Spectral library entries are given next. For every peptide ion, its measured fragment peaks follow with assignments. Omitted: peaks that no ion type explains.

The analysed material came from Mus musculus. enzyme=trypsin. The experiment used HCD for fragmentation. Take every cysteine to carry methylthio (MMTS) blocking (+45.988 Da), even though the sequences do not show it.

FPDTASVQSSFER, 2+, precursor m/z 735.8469
<pre>
pk 102.055 72 "imm. E"
pk 120.081 60 "imm. F"
pk 175.119 30 "y1"
pk 217.133 35 "a2"
pk 245.128 17 "b2"
pk 296.124 21 "internal PDT-H2O"
pk 314.134 28 "internal PDT"
pk 360.155 18 "b3"
pk 625.293 32 "y5"
pk 653.307 40 "y12-H2O++"
pk 662.312 67 "y12++"
pk 726.842 22 "precursor-H2O++"
pk 727.342 24 "precursor-H2O++ iso1"
pk 753.352 59 "y6"
pk 852.422 39 "y7"
pk 939.453 100 "y8"
pk 1010.493 57 "y9"
pk 1111.542 59 "y10"
pk 1226.567 76 "y11"
</pre>
Estimated confidence: confident